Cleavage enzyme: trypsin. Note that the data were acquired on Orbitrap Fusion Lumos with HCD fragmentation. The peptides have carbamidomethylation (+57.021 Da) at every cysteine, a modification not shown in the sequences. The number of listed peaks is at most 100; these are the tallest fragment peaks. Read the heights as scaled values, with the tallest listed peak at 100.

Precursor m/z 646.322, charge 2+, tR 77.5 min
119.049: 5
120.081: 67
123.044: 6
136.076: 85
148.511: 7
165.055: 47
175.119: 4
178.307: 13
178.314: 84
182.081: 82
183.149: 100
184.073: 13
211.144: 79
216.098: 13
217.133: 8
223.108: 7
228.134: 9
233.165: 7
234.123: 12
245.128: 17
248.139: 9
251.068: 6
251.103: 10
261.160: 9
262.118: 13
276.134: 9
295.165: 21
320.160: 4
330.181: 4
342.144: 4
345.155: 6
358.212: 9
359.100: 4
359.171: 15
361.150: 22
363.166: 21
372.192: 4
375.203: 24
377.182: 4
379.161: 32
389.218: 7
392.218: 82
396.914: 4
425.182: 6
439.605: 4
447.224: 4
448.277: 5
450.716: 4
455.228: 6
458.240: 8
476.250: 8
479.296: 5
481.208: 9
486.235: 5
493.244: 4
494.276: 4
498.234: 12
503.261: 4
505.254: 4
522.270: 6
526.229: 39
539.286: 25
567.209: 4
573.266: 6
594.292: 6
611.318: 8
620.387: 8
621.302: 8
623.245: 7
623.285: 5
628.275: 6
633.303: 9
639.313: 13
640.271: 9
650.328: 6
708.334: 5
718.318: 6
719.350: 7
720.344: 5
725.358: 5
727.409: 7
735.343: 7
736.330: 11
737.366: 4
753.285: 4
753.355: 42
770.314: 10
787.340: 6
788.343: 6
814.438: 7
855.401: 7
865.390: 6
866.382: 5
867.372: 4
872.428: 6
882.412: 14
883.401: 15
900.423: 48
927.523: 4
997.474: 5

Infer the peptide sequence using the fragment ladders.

Charge 2+ and m/z 646.322 put the neutral mass of the precursor at 1290.629 Da.

From the C-terminus, the y series, with water plus one proton (19.018) as its origin:
y1 182.081: +163.063 = Y
y2 295.165: +113.084 = L/I
y3 392.218: +97.053 = P
y4 539.286: +147.068 = F
Between the last y ion and the whole peptide (MH+): 752.35 = a gap (residues unknown)

The b-ion series, read from the N-terminus, with a start of 1.007 (one proton):
b2 251.103: +250.096 = a gap that may be S + Y (this step gives no order)
b3 379.161: +128.058 = Q
b4 526.229: +147.068 = F
b5 639.313: +113.084 = L/I
b6 753.355: +114.042 = N
b7 900.423: +147.068 = F
b8 997.474: +97.051 = P
MH+ - H2O - last b ion: 276.15 = a gap that may be L/I + Y (this step gives no order)

Partial sequence: [gap 250.096]QFLNFPLY. Leu and Ile weigh the same, so both are written L.

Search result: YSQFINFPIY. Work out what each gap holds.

250.096: YS, 250.095 by calculation
Peptide mass: 1290.628 Da (calculated).

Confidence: confident
Peak assignments:
120.081: imm. F
136.076: imm. Y
182.081: y1
183.149: internal-PI-CO
211.144: internal-PI
216.098: internal-SQ
217.133: internal-FP-CO
223.108: a2
228.134: internal-IN
233.165: internal-FI-CO
234.123: internal-NF-CO
245.128: internal-FP
248.139: internal-QF-CO
251.103: b2
261.160: internal-FI
262.118: internal-NF
276.134: internal-QF
295.165: y2
345.155: internal-SQF-H2O
358.212: internal-FPI
359.171: internal-NFP
361.150: b3-H2O
363.166: internal-SQF
375.203: internal-FIN
379.161: b3
389.218: internal-QFI
392.218: y3
476.250: internal-SQFI
498.234: a4
503.261: internal-QFIN
522.270: internal-FINF
526.229: b4
539.286: y4
611.318: a5
621.302: b5-H2O
639.313: b5
725.358: a6
735.343: b6-H2O
736.330: b6-NH3
753.355: b6
872.428: a7
882.412: b7-H2O
883.401: b7-NH3
900.423: b7
997.474: b8